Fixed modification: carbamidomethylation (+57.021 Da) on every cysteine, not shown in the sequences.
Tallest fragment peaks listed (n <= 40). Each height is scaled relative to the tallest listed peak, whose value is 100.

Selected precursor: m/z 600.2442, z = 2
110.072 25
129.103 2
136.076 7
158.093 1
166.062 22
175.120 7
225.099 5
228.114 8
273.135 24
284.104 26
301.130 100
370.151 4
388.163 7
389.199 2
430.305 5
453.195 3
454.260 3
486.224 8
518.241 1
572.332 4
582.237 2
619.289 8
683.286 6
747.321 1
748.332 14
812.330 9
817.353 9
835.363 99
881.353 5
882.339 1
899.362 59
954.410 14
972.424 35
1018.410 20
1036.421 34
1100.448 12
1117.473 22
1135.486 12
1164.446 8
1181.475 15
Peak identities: 110.072 = imm H, 136.076 = imm Y, 158.093 = y1-NH3+, 175.120 = y1+, 225.099 = int(HS), 273.135 = a2+, 301.130 = b2+, 370.151 = b3-H2O+, 388.163 = b3+, 389.199 = y3-CH4SO+, 453.195 = y3+, 518.241 = y4-CH4SO+, 582.237 = y4+, 619.289 = y5-CH4SO+, 683.286 = y5+, 748.332 = y6-CH4SO+, 812.330 = y6+, 835.363 = y7-CH4SO+, 881.353 = y7-H2O+, 882.339 = y7-NH3+, 899.362 = y7+, 972.424 = y8-CH4SO+, 1018.410 = y8-H2O+, 1036.421 = y8+
Sequences that fit:
#1 YHSETEM(ox)MR: possible, 55%
#2 YHSETEMM(ox)R: possible, 45%
The peaks do not settle the modification site.
Source protein: Glycine dehydrogenase (decarboxylating) (gcvP, A0A2T4XXP2)
Protein positions: 482-490

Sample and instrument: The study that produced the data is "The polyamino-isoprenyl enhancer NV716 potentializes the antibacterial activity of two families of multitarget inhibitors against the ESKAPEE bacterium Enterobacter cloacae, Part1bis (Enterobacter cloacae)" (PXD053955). Material from Enterobacter cloacae was analysed. Conditions of this sample: strain: ATCC 23355; material: cell lysate; extract: streptavidin enrichment of click-labelled proteins. The peptides come from proteins digested with trypsin. Instrument used: Q Exactive Plus. Fragment peaks have been charge-reduced to 1+ wherever their charge could be determined.